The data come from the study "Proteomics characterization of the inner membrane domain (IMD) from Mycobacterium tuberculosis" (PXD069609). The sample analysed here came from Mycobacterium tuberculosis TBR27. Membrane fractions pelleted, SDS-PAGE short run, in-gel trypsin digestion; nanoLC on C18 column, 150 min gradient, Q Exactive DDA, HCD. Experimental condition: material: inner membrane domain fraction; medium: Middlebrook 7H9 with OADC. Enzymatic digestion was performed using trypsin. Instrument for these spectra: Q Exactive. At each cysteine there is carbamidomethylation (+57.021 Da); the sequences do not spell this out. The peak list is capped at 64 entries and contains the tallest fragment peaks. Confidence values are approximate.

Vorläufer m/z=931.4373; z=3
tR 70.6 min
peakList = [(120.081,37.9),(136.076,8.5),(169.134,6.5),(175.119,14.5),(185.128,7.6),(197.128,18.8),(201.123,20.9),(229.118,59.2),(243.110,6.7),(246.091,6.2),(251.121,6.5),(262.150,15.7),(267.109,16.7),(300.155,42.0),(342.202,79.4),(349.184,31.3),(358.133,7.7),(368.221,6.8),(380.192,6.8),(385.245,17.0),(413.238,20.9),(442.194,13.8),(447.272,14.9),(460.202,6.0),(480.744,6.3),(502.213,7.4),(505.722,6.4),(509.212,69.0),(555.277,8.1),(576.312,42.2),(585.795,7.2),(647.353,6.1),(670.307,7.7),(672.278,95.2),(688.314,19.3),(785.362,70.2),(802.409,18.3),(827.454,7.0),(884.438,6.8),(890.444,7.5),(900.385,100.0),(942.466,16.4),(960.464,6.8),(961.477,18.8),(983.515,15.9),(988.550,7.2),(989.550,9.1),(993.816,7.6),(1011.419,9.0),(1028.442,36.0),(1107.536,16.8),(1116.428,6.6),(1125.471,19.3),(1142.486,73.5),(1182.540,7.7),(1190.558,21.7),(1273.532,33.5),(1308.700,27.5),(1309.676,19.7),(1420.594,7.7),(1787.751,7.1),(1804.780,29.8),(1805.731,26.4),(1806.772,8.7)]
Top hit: LDLAPVLHEPESAFMNQDLYCSSR - very high, 99%
Modifications: only the fixed ones | Theoretical neutral mass: 2791.2946 Da | Intensity explained: 75% | Cleavages seen: 15 of 23 | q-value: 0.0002 | Protein's organism: Mycobacterium tuberculosis | Measured neutral mass: 2791.290 Da | Order not fixed by the main ion series: L1-D2, P5-E9, P10-A13
Annotation: 120.081 -> imm F, 136.076 -> imm Y, 169.134 -> int(PV-CO), 175.119 -> y1, 185.128 -> int(LA), 197.128 -> int(PV), 201.123 -> a2, 229.118 -> b2, 243.110 -> int(NQ), 246.091 -> int(MN), 262.150 -> y2, 267.109 -> int(HE), 300.155 -> int(DLA), 342.202 -> b3, 349.184 -> y3, 358.133 -> int(NQD), 380.192 -> int(LHE), 385.245 -> a4, 413.238 -> b4, 447.272 -> int(PVLH), 505.722 -> y8-H2O++, 509.212 -> y4, 576.312 -> int(PVLHE), 672.278 -> y5, 785.362 -> y6, 900.385 -> y7, 988.550 -> b9, 1011.419 -> y8-NH3, 1028.442 -> y8, 1125.471 -> y9-NH3, 1142.486 -> y9, 1273.532 -> y10, 1420.594 -> y11, 1787.751 -> y15-NH3, 1804.780 -> y15